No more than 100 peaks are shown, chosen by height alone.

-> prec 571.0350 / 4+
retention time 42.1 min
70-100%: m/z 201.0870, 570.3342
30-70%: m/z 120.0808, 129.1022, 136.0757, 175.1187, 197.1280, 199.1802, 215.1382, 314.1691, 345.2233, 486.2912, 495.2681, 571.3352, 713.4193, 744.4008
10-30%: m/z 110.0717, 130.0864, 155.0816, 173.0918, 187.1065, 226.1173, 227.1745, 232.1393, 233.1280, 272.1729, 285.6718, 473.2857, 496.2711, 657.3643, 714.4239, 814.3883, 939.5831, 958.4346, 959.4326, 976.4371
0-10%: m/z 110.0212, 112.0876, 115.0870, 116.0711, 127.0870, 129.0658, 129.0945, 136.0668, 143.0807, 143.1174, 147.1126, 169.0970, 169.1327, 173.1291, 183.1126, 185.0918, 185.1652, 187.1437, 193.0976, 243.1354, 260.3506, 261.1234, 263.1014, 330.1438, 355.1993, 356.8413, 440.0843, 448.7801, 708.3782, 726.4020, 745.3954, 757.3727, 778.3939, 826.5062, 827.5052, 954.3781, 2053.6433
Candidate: ELNRFDGSGPYSTLSSPQLGR (90%)
PTMs: none; Elemental formula: C98H153N29O34; Mass error: -1.1 ppm; Protein: Deoxyribonuclease-1-like 1 (DNASE1L1, P49184); Species: Homo sapiens
Marked peaks: 112.0876 is Imm-R-NH3, 120.0808 is Imm-F, 136.0757 is Imm-Y, 175.1187 is y1, 215.1382 is a2, 232.1393 is y2, 243.1354 is b2, 285.6718 is y5^2, 345.2233 is y3, 473.2857 is y4, 495.2681 is b4-H2O, 496.2711 is b4-H2O isotope, 657.3643 is y6, 726.4020 is y7-H2O, 744.4008 is y7, 757.3727 is b6-H2O, 814.3883 is b7-H2O, 958.4346 is b9-H2O, 959.4326 is b9-H2O isotope, 976.4371 is b9

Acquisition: The analysed material came from Homo sapiens. Proteins were subjected to digestion with trypsin. Peptides were fragmented with HCD.